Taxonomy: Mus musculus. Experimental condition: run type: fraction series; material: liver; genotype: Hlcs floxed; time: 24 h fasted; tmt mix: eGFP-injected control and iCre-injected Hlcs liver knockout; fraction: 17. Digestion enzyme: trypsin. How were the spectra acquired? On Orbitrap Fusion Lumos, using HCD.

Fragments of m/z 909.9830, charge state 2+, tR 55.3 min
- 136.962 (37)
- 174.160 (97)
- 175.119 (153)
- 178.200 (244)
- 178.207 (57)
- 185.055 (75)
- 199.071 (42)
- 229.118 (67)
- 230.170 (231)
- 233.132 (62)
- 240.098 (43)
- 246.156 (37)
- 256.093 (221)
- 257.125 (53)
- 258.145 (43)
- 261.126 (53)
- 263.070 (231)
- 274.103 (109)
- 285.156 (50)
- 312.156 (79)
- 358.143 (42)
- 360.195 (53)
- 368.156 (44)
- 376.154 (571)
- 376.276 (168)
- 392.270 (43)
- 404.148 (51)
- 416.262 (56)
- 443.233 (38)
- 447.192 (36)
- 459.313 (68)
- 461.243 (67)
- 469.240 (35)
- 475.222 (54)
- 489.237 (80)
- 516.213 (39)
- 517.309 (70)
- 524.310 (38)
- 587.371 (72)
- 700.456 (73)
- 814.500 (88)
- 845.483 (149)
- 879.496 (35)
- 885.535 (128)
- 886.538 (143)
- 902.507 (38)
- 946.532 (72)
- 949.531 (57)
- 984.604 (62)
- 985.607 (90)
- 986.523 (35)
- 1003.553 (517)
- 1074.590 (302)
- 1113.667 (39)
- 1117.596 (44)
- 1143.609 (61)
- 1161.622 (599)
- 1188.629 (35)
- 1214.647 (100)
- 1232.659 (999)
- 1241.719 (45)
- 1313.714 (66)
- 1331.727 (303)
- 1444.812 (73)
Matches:
  DSAIQQQVANLQM[Oxidation]K[TMT6plex] - speculative, 25%
Neutral mass: 1817.951 Da
Marked peaks: 376.28 y1 | 949.53 y6 | 274.10 b3 | 459.31 y2-CH4SO | 587.37 y3-CH4SO | 700.46 y4-CH4SO | 814.50 y5-CH4SO | 885.54 y6-CH4SO | 984.60 y7-CH4SO | 185.06 b2-H2O | 256.09 b3-H2O | 230.17 intact tag | 886.54 y6-CH4SO 13C